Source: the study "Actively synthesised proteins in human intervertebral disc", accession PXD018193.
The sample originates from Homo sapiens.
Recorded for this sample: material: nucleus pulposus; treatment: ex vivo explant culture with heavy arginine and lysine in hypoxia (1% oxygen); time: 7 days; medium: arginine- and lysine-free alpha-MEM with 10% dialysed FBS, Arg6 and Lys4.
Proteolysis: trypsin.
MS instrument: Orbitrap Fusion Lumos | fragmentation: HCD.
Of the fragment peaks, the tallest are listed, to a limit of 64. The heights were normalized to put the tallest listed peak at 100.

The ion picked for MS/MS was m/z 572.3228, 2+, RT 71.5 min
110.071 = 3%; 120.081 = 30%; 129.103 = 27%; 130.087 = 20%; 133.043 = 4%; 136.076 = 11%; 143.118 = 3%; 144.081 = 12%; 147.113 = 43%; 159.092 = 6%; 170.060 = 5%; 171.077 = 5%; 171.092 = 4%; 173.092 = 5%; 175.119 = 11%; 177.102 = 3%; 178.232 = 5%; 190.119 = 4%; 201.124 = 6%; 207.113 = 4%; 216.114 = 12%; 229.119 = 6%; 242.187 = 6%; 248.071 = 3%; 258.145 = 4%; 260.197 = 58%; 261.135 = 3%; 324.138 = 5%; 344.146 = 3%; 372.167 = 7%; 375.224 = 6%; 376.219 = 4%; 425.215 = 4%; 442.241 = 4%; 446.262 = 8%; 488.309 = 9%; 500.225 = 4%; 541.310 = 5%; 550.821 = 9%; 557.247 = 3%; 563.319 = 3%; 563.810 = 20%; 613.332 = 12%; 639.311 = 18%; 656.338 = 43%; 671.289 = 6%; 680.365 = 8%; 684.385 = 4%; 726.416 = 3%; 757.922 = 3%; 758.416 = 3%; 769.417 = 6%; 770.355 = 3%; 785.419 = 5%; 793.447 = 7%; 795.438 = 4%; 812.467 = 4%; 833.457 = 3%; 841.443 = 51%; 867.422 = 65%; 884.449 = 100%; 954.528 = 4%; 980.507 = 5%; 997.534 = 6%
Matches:
1) (carb)-RLEVDIDIK: 0.80
Annotated peaks: {"b7": 884.449, "b7-NH3": 867.422, "y2": 260.197, "y1": 147.113, "b5": 656.338, "y1-H2O": 129.103, "y1-NH3": 130.087, "precursor-NH3^2+": 563.810, "b5-NH3": 639.311, "y4": 488.309, "y2-H2O": 242.187, "b8": 997.534, "b6": 769.417, "y3": 375.224, "int. EV-CO": 201.124, "int. EV": 229.119, "b4": 541.310, "b8-NH3": 980.507, "b3-NH3": 425.215, "b3": 442.241, "precursor-H2O^2+": 563.319, "int. EVD": 344.146}